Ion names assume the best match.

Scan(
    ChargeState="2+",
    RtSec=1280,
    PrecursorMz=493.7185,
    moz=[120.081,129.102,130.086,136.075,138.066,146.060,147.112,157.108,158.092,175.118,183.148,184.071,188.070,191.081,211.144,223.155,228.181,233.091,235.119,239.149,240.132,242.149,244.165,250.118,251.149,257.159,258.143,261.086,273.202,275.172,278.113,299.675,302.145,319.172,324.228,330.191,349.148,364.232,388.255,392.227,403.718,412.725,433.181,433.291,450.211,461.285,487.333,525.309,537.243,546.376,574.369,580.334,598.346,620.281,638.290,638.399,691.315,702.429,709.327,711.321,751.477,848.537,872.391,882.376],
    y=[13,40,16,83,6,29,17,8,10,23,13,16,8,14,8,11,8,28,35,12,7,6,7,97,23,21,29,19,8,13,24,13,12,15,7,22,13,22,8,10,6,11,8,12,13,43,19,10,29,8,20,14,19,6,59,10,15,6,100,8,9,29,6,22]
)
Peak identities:
* 175.12 = y1 +R
* 319.17 = y3 +GS
* 450.21 = y4 +M
* 537.24 = y5 +S
* 638.29 = y6 +T
* 709.33 = y7 +A
* 872.39 = y8 +Y
* 278.11 = b2 +NY
* 349.15 = b3 +A
* 157.11 = y1-H2O
* 158.09 = y1-NH3
* 302.15 = y3-NH3
* 433.18 = y4-NH3
* 620.28 = y6-H2O
* 691.32 = y7-H2O
* 261.09 = b2-NH3
* 250.12 = a2
* 136.08 = imm(Y)
Leading candidate: NYATSMGSR
Confidence in the match: almost certain
Mods: none; Monoisotopic mass: 985.4287 Da; Error: -6.4 ppm; Backbone bonds with an ion: 7 of 8; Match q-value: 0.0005

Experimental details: Origin (species): Mus musculus. Sample details: material: male germ cells; fraction: fraction 5. The protease used was trypsin. The mass spectrometer used was Q Exactive HF, with HCD as the fragmentation method.